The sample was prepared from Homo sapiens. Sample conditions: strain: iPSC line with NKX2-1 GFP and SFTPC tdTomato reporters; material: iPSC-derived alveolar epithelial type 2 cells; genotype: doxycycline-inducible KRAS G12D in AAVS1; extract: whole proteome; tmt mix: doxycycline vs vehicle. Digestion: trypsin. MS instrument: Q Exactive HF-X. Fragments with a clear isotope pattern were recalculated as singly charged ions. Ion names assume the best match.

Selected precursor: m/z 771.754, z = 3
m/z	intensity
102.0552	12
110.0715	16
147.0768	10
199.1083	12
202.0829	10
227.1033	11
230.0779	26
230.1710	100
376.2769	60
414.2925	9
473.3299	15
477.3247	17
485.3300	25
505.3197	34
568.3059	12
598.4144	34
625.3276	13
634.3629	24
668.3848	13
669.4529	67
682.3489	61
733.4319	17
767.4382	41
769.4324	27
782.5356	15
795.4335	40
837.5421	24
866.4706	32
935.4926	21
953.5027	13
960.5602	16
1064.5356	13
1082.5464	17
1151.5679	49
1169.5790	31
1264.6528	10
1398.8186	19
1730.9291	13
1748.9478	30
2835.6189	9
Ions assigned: 102.0552 = imm(E) | 110.0715 = imm(H) | 230.1710 = cleaved tag | 376.2769 = y1 | 505.3197 = y2 | 568.3059 = b3 | 625.3276 = b4 | 634.3629 = y3 | 682.3489 = b5 | 733.4319 = y4 | 767.4382 = a6 | 795.4335 = b6 | 866.4706 = b7 | 935.4926 = b8-H2O | 953.5027 = b8 | 960.5602 = y7 | 1064.5356 = b9-H2O | 1082.5464 = b9 | 1151.5679 = b10-H2O | 1169.5790 = b10 | 1264.6528 = b11-H2O
Candidate peptides:
1. [TMT6plex]-SNHGGIASESLAGGLVEEK[TMT6plex] - 0.99
Modifications: a TMT 6/10/11-plex tag on the N-terminus and a TMT 6/10/11-plex tag on K19; Monoisotopic mass: 2312.2378 Da; Backbone bonds with an ion: 13 of 18; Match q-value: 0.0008; Neutral mass: 2312.240 Da; Order not shown by the fragments: S1-H3, L11-A12, G13-L15